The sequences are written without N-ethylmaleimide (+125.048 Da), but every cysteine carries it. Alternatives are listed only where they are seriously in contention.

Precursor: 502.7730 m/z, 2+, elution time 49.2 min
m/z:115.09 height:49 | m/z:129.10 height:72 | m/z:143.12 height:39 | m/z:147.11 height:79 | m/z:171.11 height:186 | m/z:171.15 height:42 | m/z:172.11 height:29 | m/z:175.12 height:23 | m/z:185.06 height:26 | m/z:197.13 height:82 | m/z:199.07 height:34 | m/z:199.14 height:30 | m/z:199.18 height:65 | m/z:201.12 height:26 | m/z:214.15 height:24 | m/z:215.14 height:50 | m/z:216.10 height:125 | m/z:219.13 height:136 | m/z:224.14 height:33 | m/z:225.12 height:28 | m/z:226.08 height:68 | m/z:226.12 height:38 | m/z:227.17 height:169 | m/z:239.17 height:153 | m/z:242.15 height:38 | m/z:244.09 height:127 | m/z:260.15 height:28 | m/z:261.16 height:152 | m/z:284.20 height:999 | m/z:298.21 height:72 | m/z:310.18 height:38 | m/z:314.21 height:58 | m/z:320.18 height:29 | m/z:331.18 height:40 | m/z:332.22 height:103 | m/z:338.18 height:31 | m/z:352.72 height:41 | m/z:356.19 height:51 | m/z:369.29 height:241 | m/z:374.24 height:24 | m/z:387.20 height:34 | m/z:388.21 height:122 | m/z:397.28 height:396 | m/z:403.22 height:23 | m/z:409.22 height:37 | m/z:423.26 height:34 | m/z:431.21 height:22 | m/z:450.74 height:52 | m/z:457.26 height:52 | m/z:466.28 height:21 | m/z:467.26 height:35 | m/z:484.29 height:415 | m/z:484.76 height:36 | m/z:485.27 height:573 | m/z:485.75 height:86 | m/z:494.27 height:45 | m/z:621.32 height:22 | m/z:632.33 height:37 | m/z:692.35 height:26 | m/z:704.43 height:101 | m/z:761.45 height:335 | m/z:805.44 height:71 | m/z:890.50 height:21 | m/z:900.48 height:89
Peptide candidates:
1) NEGPLALYK	confident
Calculated monoisotopic mass: 1003.5338 Da
Mass error: -2.4 ppm
Explained intensity: 16%
Bonds covered: 6 of 8
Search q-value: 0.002
Observed mass: 1003.531 Da
Order taken from the database: P4-A6
Fragment assignments: y1 (147.11), y2 (310.18), y3 (423.26), y6 (704.43), y6 2+ (352.72), y7 (761.45), y8 (890.50), b2 (244.09), y1-H2O (129.10), b2-H2O (226.08), a2 (216.10)

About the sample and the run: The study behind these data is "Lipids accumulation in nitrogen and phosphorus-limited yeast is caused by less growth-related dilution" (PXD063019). The study covers Yarrowia lipolytica and Rhodotorula toruloides. Recorded for this sample: strain: IFO0880; material: cells; method: label-free data-dependent acquisition, Orbitrap Fusion Lumos. Protease used: trypsin. The experiment used HCD for fragmentation.